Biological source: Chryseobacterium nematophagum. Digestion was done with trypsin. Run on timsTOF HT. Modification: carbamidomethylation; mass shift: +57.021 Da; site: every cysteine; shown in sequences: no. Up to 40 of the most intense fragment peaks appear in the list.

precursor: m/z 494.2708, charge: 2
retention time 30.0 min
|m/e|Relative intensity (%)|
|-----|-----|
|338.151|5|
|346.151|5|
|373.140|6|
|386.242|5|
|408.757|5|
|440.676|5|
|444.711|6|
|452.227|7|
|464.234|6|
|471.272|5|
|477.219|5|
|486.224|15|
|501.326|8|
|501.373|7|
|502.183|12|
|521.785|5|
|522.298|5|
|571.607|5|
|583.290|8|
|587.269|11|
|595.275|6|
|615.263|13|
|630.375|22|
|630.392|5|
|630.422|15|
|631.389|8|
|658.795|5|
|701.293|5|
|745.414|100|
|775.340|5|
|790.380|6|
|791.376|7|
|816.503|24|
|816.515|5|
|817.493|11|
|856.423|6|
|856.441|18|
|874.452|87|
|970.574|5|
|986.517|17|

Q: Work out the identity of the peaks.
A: 630.375 [y6], 745.414 [y7], 874.452 [y8], 486.224 [b5], 615.263 [b6], 856.441 [y8-18], 587.269 [a6]

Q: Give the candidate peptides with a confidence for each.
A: IEDGAEILK
Confidence: confident
Next best: n/a

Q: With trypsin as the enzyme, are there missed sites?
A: It has none.

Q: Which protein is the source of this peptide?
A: Fe-S cluster assembly ATPase SufC (sufC, A0A3M7TCE6), residues 11 to 19.

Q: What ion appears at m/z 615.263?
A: m/z 615.263: b6, the first 6 residues (IEDGAE), charge 1+.